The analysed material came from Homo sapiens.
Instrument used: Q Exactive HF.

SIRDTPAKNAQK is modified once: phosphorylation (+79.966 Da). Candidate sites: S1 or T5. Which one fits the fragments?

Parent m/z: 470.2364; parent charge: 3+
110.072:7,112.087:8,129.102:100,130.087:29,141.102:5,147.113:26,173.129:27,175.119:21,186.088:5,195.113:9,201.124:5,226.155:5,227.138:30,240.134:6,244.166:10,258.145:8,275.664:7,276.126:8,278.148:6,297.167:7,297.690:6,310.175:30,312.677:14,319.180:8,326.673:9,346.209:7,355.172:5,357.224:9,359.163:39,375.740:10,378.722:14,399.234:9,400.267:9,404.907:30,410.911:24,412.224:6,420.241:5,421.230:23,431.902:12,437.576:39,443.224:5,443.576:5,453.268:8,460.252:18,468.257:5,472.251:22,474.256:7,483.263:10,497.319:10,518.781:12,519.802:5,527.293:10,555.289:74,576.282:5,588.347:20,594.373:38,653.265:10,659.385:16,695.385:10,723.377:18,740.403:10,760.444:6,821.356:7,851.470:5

With the modification on T5 there is a fit to b2 at 201.124, b3 at 357.224 and b4 at 472.251; with it on S1 there is not. Site = T5; peptide = SIRDT(+79.97)PAKNAQK.

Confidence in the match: 0.99
Assignments: 147.113 -> y1; 346.209 -> y3; 460.252 -> y4; 588.347 -> y5; 659.385 -> y6; 378.722 -> y7++; 201.124 -> b2; 357.224 -> b3; 472.251 -> b4; 653.265 -> b5; 821.356 -> b7; 129.102 -> y1-H2O; 130.087 -> y1-NH3; 258.145 -> y2-NH3; 443.224 -> y4-NH3; 420.241 -> y8-H3PO4++; 555.289 -> b5-H3PO4; 278.148 -> b5-H3PO4++; 326.673 -> b6-H3PO4++; 723.377 -> b7-H3PO4; 851.470 -> b8-H3PO4; 483.263 -> b9-H3PO4++; 518.781 -> b10-H3PO4++; 173.129 -> a2; 437.576 -> precursor-H3PO4+++; 186.088 -> internal-NA; 112.087 -> immonium R-NH3